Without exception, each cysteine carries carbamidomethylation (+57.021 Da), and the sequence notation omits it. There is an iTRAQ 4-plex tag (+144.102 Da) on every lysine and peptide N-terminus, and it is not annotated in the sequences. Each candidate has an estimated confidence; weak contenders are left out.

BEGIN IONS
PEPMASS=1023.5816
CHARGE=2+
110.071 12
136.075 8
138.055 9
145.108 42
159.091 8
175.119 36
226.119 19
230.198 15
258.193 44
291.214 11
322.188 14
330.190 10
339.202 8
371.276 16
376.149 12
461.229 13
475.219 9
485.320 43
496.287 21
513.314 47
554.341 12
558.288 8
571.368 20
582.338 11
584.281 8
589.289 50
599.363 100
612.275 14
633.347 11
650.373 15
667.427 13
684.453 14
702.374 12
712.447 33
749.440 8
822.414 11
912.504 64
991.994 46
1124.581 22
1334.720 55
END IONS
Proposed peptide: LLNNLPLPDYVHPQLR
Confidence: confident, 99%
Modified residues: only the fixed ones | Intensity explained: 76% | Organism: Mus musculus | Observed mass: 2045.149 Da | Stretches of unproven order: P6-L7, P8-D9, P13-L15
Assignments:
ion	m/z
y1	175.119
y4	513.314
y5	650.373
y6	749.440
y7	912.504
y9	1124.581
y11	1334.720
b1	258.193
b2	371.276
b3	485.320
b4	599.363
b5	712.447
y4-NH3	496.287
y5-NH3	633.347
b4-NH3	582.338
a1	230.198
a4	571.368
a5	684.453
PQ internal	226.119
PQL internal	339.202
PDY internal	376.149
PDYV internal	475.219
PDYVH internal	612.275
imm H	110.071
imm Y	136.075
tag ion	145.108

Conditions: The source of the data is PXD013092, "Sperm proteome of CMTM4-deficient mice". The sample was prepared from Mus musculus. Sample conditions: material: sperm; itraq mix: Cmtm4 knockout and wild type. Digest: trypsin. Acquisition instrument: Q Exactive.